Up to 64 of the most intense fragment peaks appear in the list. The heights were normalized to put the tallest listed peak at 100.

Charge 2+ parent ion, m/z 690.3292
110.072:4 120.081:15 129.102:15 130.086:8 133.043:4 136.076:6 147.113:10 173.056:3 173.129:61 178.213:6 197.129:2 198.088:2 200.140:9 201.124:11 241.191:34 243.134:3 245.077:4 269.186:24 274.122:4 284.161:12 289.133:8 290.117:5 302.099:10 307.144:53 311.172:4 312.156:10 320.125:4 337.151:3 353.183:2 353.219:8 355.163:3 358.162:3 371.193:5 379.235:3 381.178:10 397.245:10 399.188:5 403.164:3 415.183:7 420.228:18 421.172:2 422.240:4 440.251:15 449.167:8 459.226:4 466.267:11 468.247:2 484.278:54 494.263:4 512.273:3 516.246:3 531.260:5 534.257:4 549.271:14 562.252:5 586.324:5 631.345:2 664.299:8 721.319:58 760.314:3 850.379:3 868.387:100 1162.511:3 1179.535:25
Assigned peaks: no assignments
Sequence: unassigned
Neutral mass: 1378.644 Da

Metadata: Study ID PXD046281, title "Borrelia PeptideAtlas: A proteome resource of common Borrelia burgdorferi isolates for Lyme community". Biological source: Borreliella burgdorferi. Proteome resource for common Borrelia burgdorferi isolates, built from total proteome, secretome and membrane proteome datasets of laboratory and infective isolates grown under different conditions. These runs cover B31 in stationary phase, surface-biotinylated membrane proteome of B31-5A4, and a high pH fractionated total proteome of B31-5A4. Conditions of this sample: run type: fraction series; strain: B31-5A4; extract: total proteome, high pH reversed-phase fractionation; fraction: fraction 3.